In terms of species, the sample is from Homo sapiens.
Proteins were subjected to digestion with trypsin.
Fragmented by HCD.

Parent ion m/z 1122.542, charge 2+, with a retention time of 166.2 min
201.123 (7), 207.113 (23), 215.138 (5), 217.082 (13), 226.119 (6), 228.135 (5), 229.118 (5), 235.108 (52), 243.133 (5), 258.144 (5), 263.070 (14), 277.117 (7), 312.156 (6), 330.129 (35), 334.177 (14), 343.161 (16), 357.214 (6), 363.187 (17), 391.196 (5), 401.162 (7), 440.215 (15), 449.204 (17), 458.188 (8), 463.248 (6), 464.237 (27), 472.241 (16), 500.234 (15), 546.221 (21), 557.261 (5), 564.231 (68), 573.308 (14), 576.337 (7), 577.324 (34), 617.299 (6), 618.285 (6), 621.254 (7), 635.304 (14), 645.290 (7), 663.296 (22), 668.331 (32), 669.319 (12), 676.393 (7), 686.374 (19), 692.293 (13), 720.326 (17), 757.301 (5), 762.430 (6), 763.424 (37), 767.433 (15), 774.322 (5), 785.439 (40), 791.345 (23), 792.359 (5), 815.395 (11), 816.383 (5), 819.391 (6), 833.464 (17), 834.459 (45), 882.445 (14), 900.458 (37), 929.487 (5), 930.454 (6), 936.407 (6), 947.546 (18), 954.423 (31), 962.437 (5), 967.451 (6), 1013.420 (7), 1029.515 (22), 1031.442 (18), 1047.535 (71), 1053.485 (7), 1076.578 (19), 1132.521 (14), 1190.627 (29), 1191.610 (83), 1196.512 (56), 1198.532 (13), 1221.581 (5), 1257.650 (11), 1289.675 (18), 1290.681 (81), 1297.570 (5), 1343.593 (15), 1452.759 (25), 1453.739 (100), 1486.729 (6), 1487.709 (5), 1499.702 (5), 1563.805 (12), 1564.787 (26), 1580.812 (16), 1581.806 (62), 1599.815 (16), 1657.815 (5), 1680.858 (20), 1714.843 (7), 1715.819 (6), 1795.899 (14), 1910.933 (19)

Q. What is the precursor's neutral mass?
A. 2243.069 Da, the result of (m/z minus 1.00728) times 2.

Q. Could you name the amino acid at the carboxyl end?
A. Lysine (K)

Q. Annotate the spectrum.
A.
y3	363.187
y4	464.237
y5	577.324
y6	676.393
y7	763.424
y8	834.459
y9	947.546
y10	1076.578
y11	1191.610
y12	1290.681
y13	1453.739
y14	1581.806
y15	1680.858
y16	1795.899
y17	1910.933
b2	235.108
b3	334.177
b4	449.204
b5	564.231
b6	663.296
b7	791.345
b8	954.423
b9	1053.485
b11	1297.570
y2-H2O	258.144
y14-H2O	1563.805
y14-NH3	1564.787
b5-H2O	546.221
b6-H2O	645.290
b7-NH3	774.322
b8-H2O	936.407
a2	207.113
a6	635.304
internal-LT	215.138
internal-SQ(deam)	217.082
internal-VQ	228.135
internal-EI	243.133
internal-VDD	330.129
internal-DVQ	343.161
internal-VQY	391.196
internal-DDVQ	458.188

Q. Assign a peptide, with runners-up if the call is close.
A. YAVDDVQYVDEIASVLTSQ(deam)K (high, 99%)

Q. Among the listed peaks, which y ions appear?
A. y3, y4, y5, y6, y7, y8, y9, y10, y11, y12, y13, y14, y15, y16 and y17.

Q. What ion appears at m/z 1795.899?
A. The ion at m/z 1795.899 is y16, corresponding to the last 16 residues (DVQYVDEIASVLTSQK), charge 1+.